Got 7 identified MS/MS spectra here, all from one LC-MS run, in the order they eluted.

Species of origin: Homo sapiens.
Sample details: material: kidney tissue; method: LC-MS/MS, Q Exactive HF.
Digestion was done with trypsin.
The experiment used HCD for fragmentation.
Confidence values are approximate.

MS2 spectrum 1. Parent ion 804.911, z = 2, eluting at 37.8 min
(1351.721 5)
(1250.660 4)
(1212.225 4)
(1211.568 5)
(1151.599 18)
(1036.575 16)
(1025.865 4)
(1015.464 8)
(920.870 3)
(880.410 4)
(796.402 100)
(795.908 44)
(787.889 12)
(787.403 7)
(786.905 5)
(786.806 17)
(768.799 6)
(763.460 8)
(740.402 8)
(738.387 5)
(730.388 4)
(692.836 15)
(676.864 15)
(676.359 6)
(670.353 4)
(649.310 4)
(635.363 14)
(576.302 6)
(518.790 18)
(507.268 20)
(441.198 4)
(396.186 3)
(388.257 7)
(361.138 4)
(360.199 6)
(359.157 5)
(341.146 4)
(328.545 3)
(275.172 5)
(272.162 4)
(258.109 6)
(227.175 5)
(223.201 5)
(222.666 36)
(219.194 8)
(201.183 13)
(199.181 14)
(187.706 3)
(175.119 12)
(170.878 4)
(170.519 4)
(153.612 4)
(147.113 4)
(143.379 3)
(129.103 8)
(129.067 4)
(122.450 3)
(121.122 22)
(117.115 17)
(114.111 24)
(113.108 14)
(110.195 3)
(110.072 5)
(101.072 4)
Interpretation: QETVDC[+57.0215]LKKFNAR
Match probability: 99%
PTMs: carbamidomethylation on C6 | Calculated monoisotopic mass: 1607.8090 Da | Cleavages seen: 9 of 12
Matched peaks:
(1351.721 5) y11
(1250.660 4) y10
(1212.225 4) ?
(1211.568 5) ?
(1151.599 18) y9
(1036.575 16) y8
(1025.865 4) ?
(1015.464 8) ?
(920.870 3) ?
(880.410 4) ?
(796.402 100) precursor-NH3²⁺
(795.908 44) precursor-H2O²⁺
(787.889 12) ?
(787.403 7) ?
(786.905 5) ?
(786.806 17) ?
(768.799 6) ?
(763.460 8) y6
(740.402 8) ?
(738.387 5) ?
(730.388 4) ?
(692.836 15) ?
(676.864 15) ?
(676.359 6) y11²⁺
(670.353 4) ?
(649.310 4) ?
(635.363 14) y5
(576.302 6) y9²⁺
(518.790 18) y8²⁺
(507.268 20) y4
(441.198 4) b4-NH3
(396.186 3) ?
(388.257 7) ?
(361.138 4) ?
(360.199 6) y3
(359.157 5) b3
(341.146 4) b3-H2O
(328.545 3) ?
(275.172 5) ?
(272.162 4) ?
(258.109 6) b2
(227.175 5) ?
(223.201 5) ?
(222.666 36) ?
(219.194 8) ?
(201.183 13) ?
(199.181 14) ?
(187.706 3) ?
(175.119 12) y1
(170.878 4) ?
(170.519 4) ?
(153.612 4) ?
(147.113 4) ?
(143.379 3) ?
(129.103 8) ?
(129.067 4) ?
(122.450 3) ?
(121.122 22) ?
(117.115 17) ?
(114.111 24) ?
(113.108 14) ?
(110.195 3) ?
(110.072 5) ?
(101.072 4) a1

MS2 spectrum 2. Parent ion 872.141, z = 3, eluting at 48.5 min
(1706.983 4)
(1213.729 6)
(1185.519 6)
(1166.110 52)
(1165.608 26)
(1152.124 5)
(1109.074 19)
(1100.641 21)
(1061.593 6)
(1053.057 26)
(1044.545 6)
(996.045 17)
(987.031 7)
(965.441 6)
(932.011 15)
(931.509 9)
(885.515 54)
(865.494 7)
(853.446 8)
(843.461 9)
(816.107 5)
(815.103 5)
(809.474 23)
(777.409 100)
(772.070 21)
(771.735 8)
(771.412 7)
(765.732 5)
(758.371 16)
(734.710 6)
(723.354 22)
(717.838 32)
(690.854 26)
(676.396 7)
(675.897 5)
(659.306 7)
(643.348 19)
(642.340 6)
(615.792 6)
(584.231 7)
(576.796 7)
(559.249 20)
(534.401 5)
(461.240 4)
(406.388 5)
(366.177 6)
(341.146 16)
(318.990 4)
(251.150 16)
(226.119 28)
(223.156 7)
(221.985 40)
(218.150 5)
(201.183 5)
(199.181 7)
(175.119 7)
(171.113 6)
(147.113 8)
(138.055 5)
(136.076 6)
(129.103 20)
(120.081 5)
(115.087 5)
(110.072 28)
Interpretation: LGLPQDQDEPGLHLSKPTSSIRPK at M+1
Match probability: 90%
PTMs: none | Calculated monoisotopic mass: 2612.3922 Da | Cleavages seen: 10 of 23
Matched peaks:
(1706.983 4) ?
(1213.729 6) y11
(1185.519 6) ?
(1166.110 52) y21²⁺ isotope
(1165.608 26) y21²⁺
(1152.124 5) ?
(1109.074 19) ?
(1100.641 21) y10
(1061.593 6) ?
(1053.057 26) y19²⁺
(1044.545 6) y19-NH3²⁺
(996.045 17) ?
(987.031 7) y18-NH3²⁺
(965.441 6) ?
(932.011 15) y17²⁺ isotope
(931.509 9) y17²⁺
(885.515 54) y8
(865.494 7) ?
(853.446 8) ?
(843.461 9) ?
(816.107 5) ?
(815.103 5) y22³⁺
(809.474 23) y15²⁺
(777.409 100) y21³⁺
(772.070 21) ?
(771.735 8) ?
(771.412 7) ?
(765.732 5) ?
(758.371 16) ?
(734.710 6) ?
(723.354 22) ?
(717.838 32) ?
(690.854 26) ?
(676.396 7) y12²⁺ isotope
(675.897 5) y12²⁺
(659.306 7) ?
(643.348 19) ?
(642.340 6) ?
(615.792 6) ?
(584.231 7) internal PQDQD
(576.796 7) ?
(559.249 20) ?
(534.401 5) ?
(461.240 4) ?
(406.388 5) ?
(366.177 6) ?
(341.146 16) internal PQD
(318.990 4) ?
(251.150 16) ?
(226.119 28) ?
(223.156 7) ?
(221.985 40) ?
(218.150 5) ?
(201.183 5) ?
(199.181 7) ?
(175.119 7) ?
(171.113 6) b2
(147.113 8) y1
(138.055 5) ?
(136.076 6) ?
(129.103 20) y1-H2O
(120.081 5) ?
(115.087 5) ?
(110.072 28) H immonium

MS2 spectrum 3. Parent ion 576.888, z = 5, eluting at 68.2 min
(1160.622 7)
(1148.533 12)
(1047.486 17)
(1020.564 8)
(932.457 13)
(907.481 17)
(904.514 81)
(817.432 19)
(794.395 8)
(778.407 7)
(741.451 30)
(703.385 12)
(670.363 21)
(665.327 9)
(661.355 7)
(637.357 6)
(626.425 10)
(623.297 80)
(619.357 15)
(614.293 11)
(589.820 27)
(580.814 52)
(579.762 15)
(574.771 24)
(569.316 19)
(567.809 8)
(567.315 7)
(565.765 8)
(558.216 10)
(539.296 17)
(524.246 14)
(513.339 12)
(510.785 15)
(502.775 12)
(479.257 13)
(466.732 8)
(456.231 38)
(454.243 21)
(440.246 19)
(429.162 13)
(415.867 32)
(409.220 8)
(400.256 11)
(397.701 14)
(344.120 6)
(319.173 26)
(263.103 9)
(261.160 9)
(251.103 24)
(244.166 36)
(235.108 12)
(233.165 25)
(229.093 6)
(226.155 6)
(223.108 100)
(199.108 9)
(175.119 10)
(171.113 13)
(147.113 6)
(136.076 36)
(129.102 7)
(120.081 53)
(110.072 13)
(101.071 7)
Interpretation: FLTHTHGLLGTLNNDPTDDFTLHSGR at M+1
Match probability: 90%
PTMs: none | Calculated monoisotopic mass: 2878.3998 Da | Cleavages seen: 17 of 25
Matched peaks:
(1160.622 7) b11-H2O
(1148.533 12) y10
(1047.486 17) y9
(1020.564 8) b9
(932.457 13) y8
(907.481 17) b8
(904.514 81) ?
(817.432 19) y7
(794.395 8) b7
(778.407 7) ?
(741.451 30) ?
(703.385 12) b13²⁺
(670.363 21) y6
(665.327 9) ?
(661.355 7) ?
(637.357 6) b12-H2O²⁺
(626.425 10) ?
(623.297 80) y11²⁺
(619.357 15) ?
(614.293 11) y11-H2O²⁺
(589.820 27) b11²⁺
(580.814 52) b11-H2O²⁺
(579.762 15) ?
(574.771 24) y10²⁺
(569.316 19) y5
(567.809 8) ?
(567.315 7) ?
(565.765 8) y10-H2O²⁺
(558.216 10) ?
(539.296 17) b10²⁺
(524.246 14) y9²⁺
(513.339 12) ?
(510.785 15) b9²⁺
(502.775 12) ?
(479.257 13) ?
(466.732 8) y8²⁺
(456.231 38) y4
(454.243 21) b8²⁺
(440.246 19) ?
(429.162 13) internal DPTD
(415.867 32) y11³⁺
(409.220 8) y7²⁺
(400.256 11) ?
(397.701 14) b7²⁺
(344.120 6) internal NND
(319.173 26) y3
(263.103 9) internal DF
(261.160 9) b2
(251.103 24) ?
(244.166 36) ?
(235.108 12) internal DF-CO
(233.165 25) a2
(229.093 6) internal NN
(226.155 6) ?
(223.108 100) ?
(199.108 9) internal PT
(175.119 10) y1
(171.113 13) internal GL
(147.113 6) ?
(136.076 36) ?
(129.102 7) ?
(120.081 53) F immonium
(110.072 13) H immonium
(101.071 7) ?
Probable co-eluting peptide: SYYDILGVPK, charge 2, m/z 577.81; its peaks: y1 147.11, y2 244.17, b2 251.10, y4 400.26, y5 513.34, y6 626.43, y7 741.45, y8 904.51

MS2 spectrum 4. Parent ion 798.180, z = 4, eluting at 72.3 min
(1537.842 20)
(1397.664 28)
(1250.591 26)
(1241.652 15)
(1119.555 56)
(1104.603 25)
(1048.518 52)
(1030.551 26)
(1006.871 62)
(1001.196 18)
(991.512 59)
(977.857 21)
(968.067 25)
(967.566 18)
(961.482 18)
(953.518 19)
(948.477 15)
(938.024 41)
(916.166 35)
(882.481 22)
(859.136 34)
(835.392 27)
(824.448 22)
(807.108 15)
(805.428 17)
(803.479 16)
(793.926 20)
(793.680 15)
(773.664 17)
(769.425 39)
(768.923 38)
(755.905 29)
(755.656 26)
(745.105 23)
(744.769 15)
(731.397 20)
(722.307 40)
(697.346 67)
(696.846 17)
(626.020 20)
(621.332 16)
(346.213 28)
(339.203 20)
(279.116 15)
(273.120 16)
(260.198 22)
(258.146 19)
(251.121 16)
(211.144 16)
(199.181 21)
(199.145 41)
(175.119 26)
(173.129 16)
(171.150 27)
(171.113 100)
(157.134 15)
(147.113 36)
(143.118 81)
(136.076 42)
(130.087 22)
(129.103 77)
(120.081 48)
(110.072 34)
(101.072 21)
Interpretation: VASGQTAGVDKDGKPLQPVVHIWDSETLLK at M+1
Match probability: 90%
PTMs: none | Calculated monoisotopic mass: 3187.6877 Da | Cleavages seen: 13 of 29
Matched peaks:
(1537.842 20) ?
(1397.664 28) ?
(1250.591 26) ?
(1241.652 15) y10
(1119.555 56) ?
(1104.603 25) y9
(1048.518 52) ?
(1030.551 26) y29³⁺
(1006.871 62) y28³⁺
(1001.196 18) ?
(991.512 59) y8
(977.857 21) y27³⁺
(968.067 25) ?
(967.566 18) ?
(961.482 18) ?
(953.518 19) ?
(948.477 15) ?
(938.024 41) y16²⁺
(916.166 35) y25³⁺
(882.481 22) y24³⁺
(859.136 34) ?
(835.392 27) ?
(824.448 22) y14-NH3²⁺
(807.108 15) ?
(805.428 17) y7
(803.479 16) ?
(793.926 20) precursor-NH3⁴⁺ isotope
(793.680 15) precursor-NH3⁴⁺
(773.664 17) ?
(769.425 39) y13²⁺ isotope
(768.923 38) y13²⁺
(755.905 29) ?
(755.656 26) ?
(745.105 23) ?
(744.769 15) ?
(731.397 20) ?
(722.307 40) ?
(697.346 67) ?
(696.846 17) ?
(626.020 20) ?
(621.332 16) y10²⁺
(346.213 28) ?
(339.203 20) internal PLQ
(279.116 15) ?
(273.120 16) internal SGQ
(260.198 22) y2
(258.146 19) b3
(251.121 16) ?
(211.144 16) internal PL
(199.181 21) ?
(199.145 41) internal VV
(175.119 26) ?
(173.129 16) ?
(171.150 27) internal VV-CO
(171.113 100) b2
(157.134 15) ?
(147.113 36) y1
(143.118 81) a2
(136.076 42) ?
(130.087 22) y1-NH3
(129.103 77) y1-H2O
(120.081 48) ?
(110.072 34) H immonium
(101.072 21) Q immonium

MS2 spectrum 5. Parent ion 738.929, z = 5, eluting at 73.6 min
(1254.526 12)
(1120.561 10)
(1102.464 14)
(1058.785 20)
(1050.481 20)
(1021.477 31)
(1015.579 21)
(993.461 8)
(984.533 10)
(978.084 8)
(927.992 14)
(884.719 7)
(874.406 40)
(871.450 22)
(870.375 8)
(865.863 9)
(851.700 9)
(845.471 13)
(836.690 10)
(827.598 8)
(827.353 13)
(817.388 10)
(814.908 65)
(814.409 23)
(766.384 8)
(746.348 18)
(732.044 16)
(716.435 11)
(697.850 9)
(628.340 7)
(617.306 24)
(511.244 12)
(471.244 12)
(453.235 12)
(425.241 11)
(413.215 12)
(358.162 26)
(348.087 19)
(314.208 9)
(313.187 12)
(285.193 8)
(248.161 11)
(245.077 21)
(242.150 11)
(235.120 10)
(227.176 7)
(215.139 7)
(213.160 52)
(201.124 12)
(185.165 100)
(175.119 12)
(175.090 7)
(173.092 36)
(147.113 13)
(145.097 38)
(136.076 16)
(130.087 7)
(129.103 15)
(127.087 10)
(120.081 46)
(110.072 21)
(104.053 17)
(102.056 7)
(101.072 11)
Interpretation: VLTAMNQTWHPEHFFC[+57.0215]SHC[+57.0215]GEVFGAEGFHEK at M+1
Match probability: 85%
PTMs: carbamidomethylation on C16 and carbamidomethylation on C19 | Calculated monoisotopic mass: 3688.6075 Da | Cleavages seen: 13 of 30
Matched peaks:
(1254.526 12) y21²⁺
(1120.561 10) ?
(1102.464 14) y27³⁺
(1058.785 20) y26³⁺
(1050.481 20) ?
(1021.477 31) y9
(1015.579 21) ?
(993.461 8) ?
(984.533 10) ?
(978.084 8) y24³⁺
(927.992 14) ?
(884.719 7) ?
(874.406 40) y8
(871.450 22) ?
(870.375 8) ?
(865.863 9) ?
(851.700 9) ?
(845.471 13) ?
(836.690 10) y21³⁺
(827.598 8) ?
(827.353 13) ?
(817.388 10) y7
(814.908 65) ?
(814.409 23) ?
(766.384 8) ?
(746.348 18) y6
(732.044 16) ?
(716.435 11) ?
(697.850 9) ?
(628.340 7) ?
(617.306 24) y5
(511.244 12) y9²⁺
(471.244 12) ?
(453.235 12) ?
(425.241 11) ?
(413.215 12) y3
(358.162 26) ?
(348.087 19) ?
(314.208 9) b3
(313.187 12) ?
(285.193 8) ?
(248.161 11) ?
(245.077 21) ?
(242.150 11) ?
(235.120 10) internal HP
(227.176 7) ?
(215.139 7) internal LT
(213.160 52) b2
(201.124 12) ?
(185.165 100) a2
(175.119 12) ?
(175.090 7) ?
(173.092 36) internal TA
(147.113 13) y1
(145.097 38) internal TA-CO
(136.076 16) ?
(130.087 7) y1-NH3
(129.103 15) y1-H2O
(127.087 10) ?
(120.081 46) F immonium
(110.072 21) H immonium
(104.053 17) M immonium
(102.056 7) E immonium
(101.072 11) Q immonium

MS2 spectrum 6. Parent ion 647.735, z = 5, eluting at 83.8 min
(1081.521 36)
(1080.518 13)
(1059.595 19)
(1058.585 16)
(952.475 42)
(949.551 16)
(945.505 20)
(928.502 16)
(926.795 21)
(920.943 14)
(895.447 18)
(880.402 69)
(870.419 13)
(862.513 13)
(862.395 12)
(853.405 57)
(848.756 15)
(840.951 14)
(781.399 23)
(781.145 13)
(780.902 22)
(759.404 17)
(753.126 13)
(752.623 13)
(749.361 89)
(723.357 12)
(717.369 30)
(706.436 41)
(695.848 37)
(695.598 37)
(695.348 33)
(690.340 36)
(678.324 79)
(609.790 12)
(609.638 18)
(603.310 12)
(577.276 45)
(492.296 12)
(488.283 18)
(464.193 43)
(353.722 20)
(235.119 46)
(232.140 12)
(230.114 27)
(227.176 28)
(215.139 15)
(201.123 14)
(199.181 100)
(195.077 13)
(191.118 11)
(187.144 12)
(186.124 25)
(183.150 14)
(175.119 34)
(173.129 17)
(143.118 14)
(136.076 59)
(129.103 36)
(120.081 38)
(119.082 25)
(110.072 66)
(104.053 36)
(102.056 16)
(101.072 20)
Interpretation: ILTQPHFMALLQTHDVVAHEVYSDEALR at M+1
Match probability: 90%
PTMs: none | Calculated monoisotopic mass: 3232.6339 Da | Cleavages seen: 13 of 27
Matched peaks:
(1081.521 36) y9
(1080.518 13) ?
(1059.595 19) ?
(1058.585 16) ?
(952.475 42) y8
(949.551 16) ?
(945.505 20) ?
(928.502 16) ?
(926.795 21) y24³⁺
(920.943 14) y16²⁺
(895.447 18) ?
(880.402 69) ?
(870.419 13) y15²⁺
(862.513 13) ?
(862.395 12) ?
(853.405 57) y7
(848.756 15) y22³⁺
(840.951 14) ?
(781.399 23) ?
(781.145 13) ?
(780.902 22) ?
(759.404 17) ?
(753.126 13) ?
(752.623 13) ?
(749.361 89) ?
(723.357 12) ?
(717.369 30) ?
(706.436 41) ?
(695.848 37) ?
(695.598 37) ?
(695.348 33) ?
(690.340 36) y6
(678.324 79) ?
(609.790 12) y10²⁺
(609.638 18) ?
(603.310 12) y5
(577.276 45) ?
(492.296 12) ?
(488.283 18) y4
(464.193 43) ?
(353.722 20) ?
(235.119 46) ?
(232.140 12) ?
(230.114 27) ?
(227.176 28) b2
(215.139 15) ?
(201.123 14) ?
(199.181 100) a2
(195.077 13) ?
(191.118 11) ?
(187.144 12) ?
(186.124 25) ?
(183.150 14) ?
(175.119 34) y1
(173.129 17) ?
(143.118 14) ?
(136.076 59) Y immonium
(129.103 36) ?
(120.081 38) F immonium
(119.082 25) ?
(110.072 66) H immonium
(104.053 36) M immonium
(102.056 16) E immonium
(101.072 20) Q immonium

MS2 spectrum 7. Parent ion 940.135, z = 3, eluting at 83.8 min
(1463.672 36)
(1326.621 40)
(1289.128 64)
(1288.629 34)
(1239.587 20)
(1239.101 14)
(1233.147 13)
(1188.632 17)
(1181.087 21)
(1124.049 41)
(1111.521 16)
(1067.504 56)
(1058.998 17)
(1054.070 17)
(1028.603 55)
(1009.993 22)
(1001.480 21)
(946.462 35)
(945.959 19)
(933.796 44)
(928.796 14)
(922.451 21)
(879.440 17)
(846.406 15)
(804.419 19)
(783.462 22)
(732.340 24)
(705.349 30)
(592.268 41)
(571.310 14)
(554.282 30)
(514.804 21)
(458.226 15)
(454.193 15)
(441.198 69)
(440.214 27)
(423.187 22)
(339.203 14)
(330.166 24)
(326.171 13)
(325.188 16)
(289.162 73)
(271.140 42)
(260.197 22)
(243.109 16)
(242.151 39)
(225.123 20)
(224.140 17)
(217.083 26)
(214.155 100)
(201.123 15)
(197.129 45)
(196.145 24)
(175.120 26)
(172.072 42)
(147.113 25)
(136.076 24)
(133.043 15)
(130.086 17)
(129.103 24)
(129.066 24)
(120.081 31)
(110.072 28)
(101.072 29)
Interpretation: QITDLLDQSIQVHSQC[+57.0215]FVITSDNR at M+1
Match probability: 90%
PTMs: carbamidomethylation on C16 | Calculated monoisotopic mass: 2816.3763 Da | Cleavages seen: 15 of 23
Matched peaks:
(1463.672 36) y12
(1326.621 40) y11
(1289.128 64) y22²⁺ isotope
(1288.629 34) y22²⁺
(1239.587 20) y10
(1239.101 14) ?
(1233.147 13) ?
(1188.632 17) ?
(1181.087 21) ?
(1124.049 41) y19²⁺
(1111.521 16) y9
(1067.504 56) y18²⁺
(1058.998 17) y18-NH3²⁺
(1054.070 17) ?
(1028.603 55) ?
(1009.993 22) y17²⁺
(1001.480 21) y17-NH3²⁺
(946.462 35) y16²⁺ isotope
(945.959 19) y16²⁺
(933.796 44) precursor-H2O³⁺
(928.796 14) ?
(922.451 21) ?
(879.440 17) ?
(846.406 15) ?
(804.419 19) y7
(783.462 22) ?
(732.340 24) y12²⁺
(705.349 30) y6
(592.268 41) y5
(571.310 14) b5
(554.282 30) b5-NH3
(514.804 21) ?
(458.226 15) b4
(454.193 15) ?
(441.198 69) b4-NH3
(440.214 27) b4-H2O
(423.187 22) ?
(339.203 14) ?
(330.166 24) internal ITD
(326.171 13) b3-NH3
(325.188 16) b3-H2O
(289.162 73) y2
(271.140 42) ?
(260.197 22) ?
(243.109 16) ?
(242.151 39) b2
(225.123 20) b2-NH3
(224.140 17) b2-H2O
(217.083 26) internal TD
(214.155 100) a2
(201.123 15) internal SI
(197.129 45) ?
(196.145 24) ?
(175.120 26) y1
(172.072 42) ?
(147.113 25) ?
(136.076 24) ?
(133.043 15) C(cam) immonium
(130.086 17) ?
(129.103 24) ?
(129.066 24) ?
(120.081 31) F immonium
(110.072 28) H immonium
(101.072 29) a1